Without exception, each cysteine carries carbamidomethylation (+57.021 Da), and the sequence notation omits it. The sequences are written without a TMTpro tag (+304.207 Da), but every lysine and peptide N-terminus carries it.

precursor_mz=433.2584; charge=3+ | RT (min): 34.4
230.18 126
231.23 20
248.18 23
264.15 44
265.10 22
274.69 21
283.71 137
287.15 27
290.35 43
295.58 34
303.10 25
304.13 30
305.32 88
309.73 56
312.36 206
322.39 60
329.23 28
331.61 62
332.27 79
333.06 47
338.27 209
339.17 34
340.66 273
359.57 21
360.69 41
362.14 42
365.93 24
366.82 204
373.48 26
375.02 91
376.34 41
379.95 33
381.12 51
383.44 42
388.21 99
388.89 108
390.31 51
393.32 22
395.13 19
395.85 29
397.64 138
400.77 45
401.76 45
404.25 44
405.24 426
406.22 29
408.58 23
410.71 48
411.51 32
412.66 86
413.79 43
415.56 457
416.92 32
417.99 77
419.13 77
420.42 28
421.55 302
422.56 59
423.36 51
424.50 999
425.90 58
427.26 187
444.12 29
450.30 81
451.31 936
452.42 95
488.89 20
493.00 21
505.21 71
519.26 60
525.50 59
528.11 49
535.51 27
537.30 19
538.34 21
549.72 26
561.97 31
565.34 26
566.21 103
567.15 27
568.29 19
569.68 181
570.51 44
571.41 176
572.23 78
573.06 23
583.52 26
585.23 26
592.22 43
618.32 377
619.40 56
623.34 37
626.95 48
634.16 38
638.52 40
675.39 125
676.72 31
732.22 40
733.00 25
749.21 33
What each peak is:
| m/z | ion |
|---|---|
| 451.31 | y1 +K |
| 566.21 | y2 +D |
| 283.71 | y2^2 |
| 623.34 | y3 +G |
| 312.36 | y3^2 |
| 340.66 | y4^2 +G |
| 404.25 | b1 +V |
| 519.26 | b2 +D |
| 618.32 | b3 +V |
| 675.39 | b4 +G |
| 338.27 | b4^2 |
| 366.82 | b5^2 +G |
| 424.50 | b6^2 +D |
| 415.56 | b6-H2O^2 |
| 427.26 | p-H2O^3 |
| 452.42 | y1 M+1 |
| 567.15 | y2 M+1 |
| 619.40 | b3 M+1 |
Call: VDVGGDK 98%
PTMs: only the fixed ones
Formula: C44[13C]14H98N10[15N]4O18
Theoretical neutral mass: 1296.7535 Da
Intensity explained: 50%
Taxon: Mus musculus
Neutral mass: 1296.753 Da
Stretches of unproven order: none

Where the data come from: The material is from Mus musculus. Sample conditions: material: liver; mixed channels: liver from 8 mouse strains (129S1/SvImJ, A/J, C57BL/6J, CAST/EiJ, NOD/ShiLtJ, NZO/HlLtJ, PWK/PhJ, WSB/EiJ). Digested with trypsin. How were the spectra acquired? On Orbitrap Eclipse, using CID. Low-resolution MS/MS; allow 0.5 m/z on fragment masses.